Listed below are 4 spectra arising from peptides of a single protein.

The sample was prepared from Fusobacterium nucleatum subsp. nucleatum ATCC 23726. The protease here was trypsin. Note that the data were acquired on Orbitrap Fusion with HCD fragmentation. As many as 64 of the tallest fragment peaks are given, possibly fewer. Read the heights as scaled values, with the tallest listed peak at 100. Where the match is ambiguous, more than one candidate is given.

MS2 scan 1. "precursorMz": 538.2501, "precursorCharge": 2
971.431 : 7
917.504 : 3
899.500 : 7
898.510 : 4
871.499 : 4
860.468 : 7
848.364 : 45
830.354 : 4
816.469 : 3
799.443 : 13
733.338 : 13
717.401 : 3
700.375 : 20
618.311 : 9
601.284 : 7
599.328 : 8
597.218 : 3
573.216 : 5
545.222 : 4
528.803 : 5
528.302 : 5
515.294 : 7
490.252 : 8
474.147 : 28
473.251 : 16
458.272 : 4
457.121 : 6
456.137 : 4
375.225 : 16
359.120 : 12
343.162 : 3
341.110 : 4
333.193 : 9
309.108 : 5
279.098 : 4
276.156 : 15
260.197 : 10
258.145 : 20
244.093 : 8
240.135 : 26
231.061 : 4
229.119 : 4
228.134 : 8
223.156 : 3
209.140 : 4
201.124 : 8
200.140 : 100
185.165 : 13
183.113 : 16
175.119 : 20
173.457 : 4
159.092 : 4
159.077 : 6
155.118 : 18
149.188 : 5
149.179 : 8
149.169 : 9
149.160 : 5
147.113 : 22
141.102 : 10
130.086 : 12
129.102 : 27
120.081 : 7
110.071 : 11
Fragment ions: 147.113 = y1 +K | 276.156 = y2 +E | 375.225 = y3 +V | 490.252 = y4 +D | 618.311 = y5 +Q | 733.338 = y6 +D | 848.364 = y7 +D | 228.134 = b2 +NI | 343.162 = b3 +D | 129.102 = y1-H2O | 130.086 = y1-NH3 | 258.145 = y2-H2O | 601.284 = y5-NH3 | 830.354 = y7-H2O | 200.140 = a2 | 359.120 = internal DDQ | 474.147 = internal DDQD
Assignment: NIDDQDVEK
Est. probability: 99%
Competing matches: -

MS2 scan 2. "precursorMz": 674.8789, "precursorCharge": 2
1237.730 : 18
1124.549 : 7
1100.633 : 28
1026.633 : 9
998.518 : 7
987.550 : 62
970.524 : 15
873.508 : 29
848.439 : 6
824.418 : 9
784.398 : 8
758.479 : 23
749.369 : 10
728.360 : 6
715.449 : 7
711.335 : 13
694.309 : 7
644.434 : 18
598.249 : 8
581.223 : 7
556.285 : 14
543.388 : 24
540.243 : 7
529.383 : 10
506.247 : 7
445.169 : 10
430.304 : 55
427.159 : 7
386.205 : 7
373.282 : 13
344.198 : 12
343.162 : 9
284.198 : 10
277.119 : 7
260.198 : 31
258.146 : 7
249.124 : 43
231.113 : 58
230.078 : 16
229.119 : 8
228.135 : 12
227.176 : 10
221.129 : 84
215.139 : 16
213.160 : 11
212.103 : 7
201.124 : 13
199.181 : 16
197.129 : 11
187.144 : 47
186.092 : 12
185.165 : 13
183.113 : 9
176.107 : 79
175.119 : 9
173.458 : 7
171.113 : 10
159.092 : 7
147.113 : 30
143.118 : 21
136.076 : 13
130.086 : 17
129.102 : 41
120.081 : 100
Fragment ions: 147.113 = y1 +K | 260.198 = y2 +L | 373.282 = y3 +L | 430.304 = y4 +G | 543.388 = y5 +L | 644.434 = y6 +T | 758.479 = y7 +N | 873.508 = y8 +D | 987.550 = y9 +N | 1100.633 = y10 +L | 249.124 = b2 +FT | 129.102 = y1-H2O | 130.086 = y1-NH3 | 970.524 = y9-NH3 | 231.113 = b2-H2O | 344.198 = b3-H2O | 221.129 = a2 | 143.118 = internal LG-CO | 171.113 = internal LG | 187.144 = internal TL-CO | 197.129 = internal TL-H2O | 199.181 = internal LL-CO | 215.139 = internal TL | 227.176 = internal LL | 228.135 = internal LN | 230.078 = internal ND | 284.198 = internal LGL | 343.162 = internal LND | 386.205 = internal NTLG | 445.169 = internal NDNT | 120.081 = immonium F
Assignment: FTLNDNTLGLLK
Est. probability: 99%
Competing matches: -

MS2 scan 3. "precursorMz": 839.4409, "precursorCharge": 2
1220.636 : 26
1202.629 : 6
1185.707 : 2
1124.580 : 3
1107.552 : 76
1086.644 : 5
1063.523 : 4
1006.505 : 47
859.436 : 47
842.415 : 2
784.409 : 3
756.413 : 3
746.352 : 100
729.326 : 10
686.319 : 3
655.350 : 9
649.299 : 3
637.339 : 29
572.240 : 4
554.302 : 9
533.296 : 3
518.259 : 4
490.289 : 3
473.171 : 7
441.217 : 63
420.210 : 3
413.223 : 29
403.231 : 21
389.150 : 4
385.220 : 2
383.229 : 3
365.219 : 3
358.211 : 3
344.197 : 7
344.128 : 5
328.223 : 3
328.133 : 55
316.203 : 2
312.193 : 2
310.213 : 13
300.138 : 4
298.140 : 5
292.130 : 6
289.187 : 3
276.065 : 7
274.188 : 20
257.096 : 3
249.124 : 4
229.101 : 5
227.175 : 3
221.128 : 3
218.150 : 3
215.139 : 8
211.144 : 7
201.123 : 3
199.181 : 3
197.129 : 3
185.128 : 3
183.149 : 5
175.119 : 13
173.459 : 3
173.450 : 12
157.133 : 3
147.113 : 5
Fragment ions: 175.119 = y1 +R | 274.188 = y2 +V | 403.231 = y3 +E | 518.259 = y4 +D | 649.299 = y5 +M | 746.352 = y6 +P | 859.436 = y7 +L | 1006.505 = y8 +F | 1107.552 = y9 +T | 1220.636 = y10 +L | 385.220 = y3-H2O | 729.326 = y6-NH3 | 842.415 = y7-NH3 | 1202.629 = y10-H2O | 157.133 = internal LA-CO | 183.149 = internal LP-CO | 185.128 = internal LA | 197.129 = internal LT-H2O | 199.181 = internal LL-CO | 211.144 = internal LP | 215.139 = internal LT | 221.128 = internal TF-CO | 227.175 = internal LL | 229.101 = internal PM | 249.124 = internal TF | 310.213 = internal LLT-H2O | 328.223 = internal LLT | 344.128 = internal PMD | 358.211 = internal FLP | 473.171 = internal PMDE | 572.240 = internal PMDEV
Assignment: C(cam)LALLTFLPMDEVR
Est. probability: 99%
Competing matches: -

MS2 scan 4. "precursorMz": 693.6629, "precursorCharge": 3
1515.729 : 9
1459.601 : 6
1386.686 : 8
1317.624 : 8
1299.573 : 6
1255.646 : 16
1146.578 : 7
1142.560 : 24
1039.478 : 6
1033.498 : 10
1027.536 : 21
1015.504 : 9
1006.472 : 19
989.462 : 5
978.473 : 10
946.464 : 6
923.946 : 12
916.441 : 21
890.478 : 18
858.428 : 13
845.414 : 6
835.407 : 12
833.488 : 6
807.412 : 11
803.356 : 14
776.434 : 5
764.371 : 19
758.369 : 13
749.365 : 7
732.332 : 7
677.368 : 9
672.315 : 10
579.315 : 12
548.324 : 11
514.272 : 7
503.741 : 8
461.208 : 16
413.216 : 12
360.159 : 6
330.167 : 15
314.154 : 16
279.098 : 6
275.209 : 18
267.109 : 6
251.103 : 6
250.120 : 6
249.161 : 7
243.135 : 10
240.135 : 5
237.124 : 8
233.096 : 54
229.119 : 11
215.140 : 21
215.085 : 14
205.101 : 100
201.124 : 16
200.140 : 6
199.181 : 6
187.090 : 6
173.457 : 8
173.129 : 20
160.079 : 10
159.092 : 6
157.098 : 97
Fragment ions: 275.209 = y2 +KK | 548.324 = y4 +C(cam)I | 677.368 = y5 +E | 776.434 = y6 +V | 890.478 = y7 +N | 1027.536 = y8 +H | 514.272 = y8^2 | 1142.560 = y9 +D | 1255.646 = y10 +I | 1386.686 = y11 +M | 1515.729 = y12 +E | 758.369 = y12^2 | 858.428 = y14^2 +TV | 923.946 = y15^2 +M | 989.462 = y16^2 +M | 233.096 = b2 +TM | 749.365 = y12-H2O^2 | 215.085 = b2-H2O | 205.101 = a2 | 173.129 = internal TV-CO | 201.124 = internal TV | 229.119 = internal VE | 330.167 = internal TVE | 360.159 = internal VEM | 461.208 = internal MTVE
Assignment: TMMTVEMIDHNVEC(cam)IKK
Est. probability: 99%
Competing matches: -

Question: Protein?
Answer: Tyrosine--tRNA ligase (tyrS, Q8RH57).

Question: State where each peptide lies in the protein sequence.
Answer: TMMTVEMIDHNVECIKK (92-108), NIDDQDVEK (259-267), CLALLTFLPMDEVR (268-281), FTLNDNTLGLLK (383-394).

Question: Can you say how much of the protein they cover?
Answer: 13% coverage, from 52 of 406 residues.